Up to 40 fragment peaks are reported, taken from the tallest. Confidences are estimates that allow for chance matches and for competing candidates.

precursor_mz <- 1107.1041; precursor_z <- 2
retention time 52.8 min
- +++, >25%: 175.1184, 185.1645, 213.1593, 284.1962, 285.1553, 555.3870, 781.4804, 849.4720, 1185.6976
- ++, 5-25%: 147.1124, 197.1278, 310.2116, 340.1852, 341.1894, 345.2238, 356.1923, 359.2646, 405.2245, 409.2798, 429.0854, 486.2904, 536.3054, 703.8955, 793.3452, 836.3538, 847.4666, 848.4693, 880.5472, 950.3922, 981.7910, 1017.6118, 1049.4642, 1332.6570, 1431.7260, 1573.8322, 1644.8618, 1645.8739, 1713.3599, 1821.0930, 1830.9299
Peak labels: y1+ at 147.1124, a2+ at 185.1645, internal VP at 197.1278, b2+ at 213.1593, b3+ at 284.1962, internal AVN at 285.1553, internal PVL at 310.2116, internal AVNA at 356.1923, y3+ at 359.2646, internal PAHV at 405.2245, internal PVLV at 409.2798, internal PEPVL at 536.3054, y5+ at 555.3870, y7+ at 781.4804, y8+ at 880.5472, y9+ at 1017.6118, y11+ at 1185.6976, b14+ at 1332.6570, b15+ at 1431.7260, y15+ at 1573.8322, y16+ at 1644.8618, y16+ isotope at 1645.8739
Peptide: VLAVNAAGESDPAHVPEPVLVK selected as M+1
Match confidence: strong, 90%
Other possibilities: none close
Modifications: none
Chemical formula: C99H162N26O31
Calculated mass: 2211.1899 Da
Matched intensity: 65%
Bonds covered: 11 of 21
Protein: Titin (TTN, Q8WZ42)
Organism: Homo sapiens
Stretches of unproven order: V1-L2, V4-A6, G8-D11, P12-A13, P16-E17, P18-V19, L20-V21

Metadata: The origin of the sample is Homo sapiens. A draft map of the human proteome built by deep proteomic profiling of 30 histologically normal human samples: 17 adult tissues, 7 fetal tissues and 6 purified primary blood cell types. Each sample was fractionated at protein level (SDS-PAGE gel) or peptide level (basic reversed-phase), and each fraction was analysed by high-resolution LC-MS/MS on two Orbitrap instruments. Sample conditions: clinical group: histologically normal; time: adult; material: heart; extract: basic reversed-phase peptide fractionation; method: basic reversed-phase fractionation, LTQ Orbitrap Elite; fraction: 12. Cleaved with trypsin. Fragmentation technique: HCD.